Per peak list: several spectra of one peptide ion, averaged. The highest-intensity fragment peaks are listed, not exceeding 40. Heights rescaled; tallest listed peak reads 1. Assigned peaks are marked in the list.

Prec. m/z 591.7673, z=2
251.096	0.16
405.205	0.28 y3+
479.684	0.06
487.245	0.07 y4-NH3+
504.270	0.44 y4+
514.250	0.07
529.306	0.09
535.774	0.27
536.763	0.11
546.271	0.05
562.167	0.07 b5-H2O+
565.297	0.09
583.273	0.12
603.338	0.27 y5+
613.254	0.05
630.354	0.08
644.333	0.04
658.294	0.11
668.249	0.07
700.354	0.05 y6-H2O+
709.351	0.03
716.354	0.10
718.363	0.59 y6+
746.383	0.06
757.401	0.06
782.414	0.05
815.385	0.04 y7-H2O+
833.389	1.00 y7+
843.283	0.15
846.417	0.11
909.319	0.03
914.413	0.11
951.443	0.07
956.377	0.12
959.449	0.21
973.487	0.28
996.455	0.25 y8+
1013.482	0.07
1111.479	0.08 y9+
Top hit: ADYDDVVTER
Chance of being right: 0.99
Lower-ranked matches: none
Modified residues: none | Calculated monoisotopic mass: 1181.5200 Da | Bond coverage: 7 of 9 | Order not shown by the fragments: T8-R10

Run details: Derived from Zea mays. MS2 fragmentation method: CID.